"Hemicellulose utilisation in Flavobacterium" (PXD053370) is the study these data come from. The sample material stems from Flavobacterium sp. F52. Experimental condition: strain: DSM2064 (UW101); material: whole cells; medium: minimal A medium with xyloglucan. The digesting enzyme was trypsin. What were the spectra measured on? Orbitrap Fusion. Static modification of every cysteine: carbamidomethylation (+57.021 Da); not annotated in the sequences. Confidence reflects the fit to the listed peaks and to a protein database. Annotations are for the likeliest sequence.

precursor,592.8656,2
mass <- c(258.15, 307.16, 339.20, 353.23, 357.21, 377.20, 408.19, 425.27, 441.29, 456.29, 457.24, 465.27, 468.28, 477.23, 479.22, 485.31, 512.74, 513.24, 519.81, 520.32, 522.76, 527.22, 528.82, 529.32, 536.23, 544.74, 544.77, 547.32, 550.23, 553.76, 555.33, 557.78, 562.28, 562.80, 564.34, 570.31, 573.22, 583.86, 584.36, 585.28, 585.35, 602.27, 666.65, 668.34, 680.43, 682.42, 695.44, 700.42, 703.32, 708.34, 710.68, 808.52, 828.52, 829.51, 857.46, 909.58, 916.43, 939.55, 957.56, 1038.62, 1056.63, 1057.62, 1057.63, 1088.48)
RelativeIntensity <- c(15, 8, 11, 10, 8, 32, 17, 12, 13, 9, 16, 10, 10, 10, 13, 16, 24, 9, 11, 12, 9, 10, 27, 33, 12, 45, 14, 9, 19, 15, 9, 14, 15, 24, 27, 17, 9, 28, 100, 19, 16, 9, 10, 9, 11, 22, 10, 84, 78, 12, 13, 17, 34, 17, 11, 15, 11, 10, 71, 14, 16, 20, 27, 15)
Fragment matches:
377.20,y3 +TEK
700.42,y6 +PII
828.52,y7 +K
957.56,y8 +E
1056.63,y9 +V
528.82,y9++
357.21,b3 +KVE
485.31,b4 +K
695.44,b6 +PI
808.52,b7 +I
909.58,b8 +T
1038.62,b9 +E
519.81,b9++
585.35,y5-H2O
682.42,y6-H2O
939.55,y8-H2O
339.20,b3-H2O
468.28,b4-NH3
583.86,precursor-H2O++
584.36,precursor-NH3++
425.27,int. PIIT
520.32,b9++ 13C
1057.62,y9 13C
Interpretation: KVEKPIITEK 0.99
Calculated mass: 1183.7176 Da
Intensity explained: 47%
Precursor neutral mass: 1183.717 Da
Stretches of unproven order: P5-I6